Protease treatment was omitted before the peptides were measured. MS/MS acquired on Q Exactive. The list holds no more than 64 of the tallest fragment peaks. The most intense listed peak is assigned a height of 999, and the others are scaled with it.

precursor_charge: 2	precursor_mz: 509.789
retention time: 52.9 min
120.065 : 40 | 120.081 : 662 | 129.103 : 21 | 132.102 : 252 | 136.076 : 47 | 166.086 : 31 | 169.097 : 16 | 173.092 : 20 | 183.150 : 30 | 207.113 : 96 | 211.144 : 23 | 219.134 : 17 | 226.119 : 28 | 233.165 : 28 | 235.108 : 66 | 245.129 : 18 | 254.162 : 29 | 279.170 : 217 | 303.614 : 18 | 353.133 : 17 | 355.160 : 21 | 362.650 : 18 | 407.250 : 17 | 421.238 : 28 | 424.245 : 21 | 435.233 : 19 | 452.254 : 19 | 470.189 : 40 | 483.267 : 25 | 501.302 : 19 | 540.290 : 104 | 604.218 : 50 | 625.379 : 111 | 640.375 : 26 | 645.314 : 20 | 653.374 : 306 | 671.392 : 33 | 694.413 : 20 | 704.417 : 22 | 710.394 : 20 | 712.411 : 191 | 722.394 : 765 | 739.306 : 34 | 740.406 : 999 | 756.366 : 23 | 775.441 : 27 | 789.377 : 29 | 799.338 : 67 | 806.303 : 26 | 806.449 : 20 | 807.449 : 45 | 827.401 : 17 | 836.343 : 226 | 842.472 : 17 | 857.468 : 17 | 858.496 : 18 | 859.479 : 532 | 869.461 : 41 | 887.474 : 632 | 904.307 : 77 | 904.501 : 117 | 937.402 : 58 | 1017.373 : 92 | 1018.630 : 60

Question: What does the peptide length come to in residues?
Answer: 9 amino acid residues.

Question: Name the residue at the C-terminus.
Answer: The residue is leucine or isoleucine (L/I).

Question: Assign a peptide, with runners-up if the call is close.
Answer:
  RPQTGLSFL	high

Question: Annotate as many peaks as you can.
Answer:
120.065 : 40 [?] | 120.081 : 662 [F immonium] | 129.103 : 21 [?] | 132.102 : 252 [y_1] | 136.076 : 47 [?] | 166.086 : 31 [?] | 169.097 : 16 [?] | 173.092 : 20 [?] | 183.150 : 30 [?] | 207.113 : 96 [int(SF-CO)] | 211.144 : 23 [?] | 219.134 : 17 [?] | 226.119 : 28 [int(PQ)] | 233.165 : 28 [?] | 235.108 : 66 [int(SF)] | 245.129 : 18 [?] | 254.162 : 29 [b_2] | 279.170 : 217 [y_2] | 303.614 : 18 [?] | 353.133 : 17 [?] | 355.160 : 21 [?] | 362.650 : 18 [?] | 407.250 : 17 [?] | 421.238 : 28 [?] | 424.245 : 21 [?] | 435.233 : 19 [b_8-H2O 2+] | 452.254 : 19 [?] | 470.189 : 40 [?] | 483.267 : 25 [b_4] | 501.302 : 19 [?] | 540.290 : 104 [b_5] | 604.218 : 50 [?] | 625.379 : 111 [a_6] | 640.375 : 26 [?] | 645.314 : 20 [?] | 653.374 : 306 [b_6] | 671.392 : 33 [?] | 694.413 : 20 [?] | 704.417 : 22 [?] | 710.394 : 20 [?] | 712.411 : 191 [a_7] | 722.394 : 765 [b_7-H2O] | 739.306 : 34 [?] | 740.406 : 999 [b_7] | 756.366 : 23 [?] | 775.441 : 27 [?] | 789.377 : 29 [?] | 799.338 : 67 [?] | 806.303 : 26 [?] | 806.449 : 20 [?] | 807.449 : 45 [?] | 827.401 : 17 [?] | 836.343 : 226 [?] | 842.472 : 17 [?] | 857.468 : 17 [?] | 858.496 : 18 [?] | 859.479 : 532 [a_8] | 869.461 : 41 [b_8-H2O] | 887.474 : 632 [b_8] | 904.307 : 77 [?] | 904.501 : 117 [?] | 937.402 : 58 [?] | 1017.373 : 92 [?] | 1018.630 : 60 [?]

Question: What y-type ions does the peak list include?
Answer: y1 and y2.